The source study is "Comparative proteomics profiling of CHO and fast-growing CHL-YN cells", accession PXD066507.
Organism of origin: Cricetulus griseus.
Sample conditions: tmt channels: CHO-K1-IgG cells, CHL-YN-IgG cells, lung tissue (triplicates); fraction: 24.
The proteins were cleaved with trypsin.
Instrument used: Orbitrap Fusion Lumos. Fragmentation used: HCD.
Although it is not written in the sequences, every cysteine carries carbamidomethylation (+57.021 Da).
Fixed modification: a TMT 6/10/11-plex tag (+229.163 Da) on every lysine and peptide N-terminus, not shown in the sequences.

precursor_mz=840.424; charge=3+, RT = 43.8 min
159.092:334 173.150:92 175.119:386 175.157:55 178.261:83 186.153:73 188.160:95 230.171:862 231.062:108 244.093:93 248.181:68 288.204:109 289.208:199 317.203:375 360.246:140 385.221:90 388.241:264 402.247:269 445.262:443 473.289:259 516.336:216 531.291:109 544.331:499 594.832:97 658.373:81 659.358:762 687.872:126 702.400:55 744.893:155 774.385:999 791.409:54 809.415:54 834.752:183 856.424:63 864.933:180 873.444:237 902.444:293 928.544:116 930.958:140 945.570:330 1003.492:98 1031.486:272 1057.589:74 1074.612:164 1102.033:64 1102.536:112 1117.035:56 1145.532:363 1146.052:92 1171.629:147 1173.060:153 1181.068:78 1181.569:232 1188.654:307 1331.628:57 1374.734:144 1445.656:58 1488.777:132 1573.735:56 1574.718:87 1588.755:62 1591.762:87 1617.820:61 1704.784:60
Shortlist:
- SAGVDDQENWNEGKENIR	0.99
PTMs: only the fixed ones
Calculated mass: 2518.2454 Da
Backbone bonds with an ion: 16 of 17
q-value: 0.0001
Neutral mass: 2518.250 Da
Explained peaks:
159.092 334 immonium W
173.150 92 unassigned
175.119 386 y(1)
175.157 55 unassigned
178.261 83 unassigned
186.153 73 unassigned
188.160 95 unassigned
230.171 862 whole tag
231.062 108 int(DD)
244.093 93 int(DQ)
248.181 68 unassigned
288.204 109 y(2)
289.208 199 a(1)
317.203 375 b(1)
360.246 140 a(2)
385.221 90 y(3)-NH3
388.241 264 b(2)
402.247 269 y(3)
445.262 443 b(3)
473.289 259 y(6)²⁺
516.336 216 a(4)
531.291 109 y(4)
544.331 499 b(4)
594.832 97 y(8)²⁺
658.373 81 int(NEGK)
659.358 762 b(5)
687.872 126 y(9)²⁺
702.400 55 unassigned
744.893 155 y(10)²⁺
774.385 999 b(6)
791.409 54 unassigned
809.415 54 y(11)²⁺
834.752 183 precursor-NH3³⁺
856.424 63 unassigned
864.933 180 y(12)-NH3²⁺
873.444 237 y(12)²⁺
902.444 293 b(7)
928.544 116 y(6)-NH3
930.958 140 y(13)²⁺
945.570 330 y(6)
1003.492 98 a(8)
1031.486 272 b(8)
1057.589 74 y(7)-NH3
1074.612 164 y(7)
1102.033 64 y(17)²⁺
1102.536 112 y(17)²⁺ 13C
1117.035 56 unassigned
1145.532 363 b(9)
1146.052 92 unassigned
1171.629 147 y(8)-NH3
1173.060 153 unassigned
1181.068 78 unassigned
1181.569 232 unassigned
1188.654 307 y(8)
1331.628 57 unassigned
1374.734 144 y(9)
1445.656 58 b(11)
1488.777 132 y(10)
1573.735 56 unassigned
1574.718 87 unassigned
1588.755 62 unassigned
1591.762 87 unassigned
1617.820 61 y(11)
1704.784 60 unassigned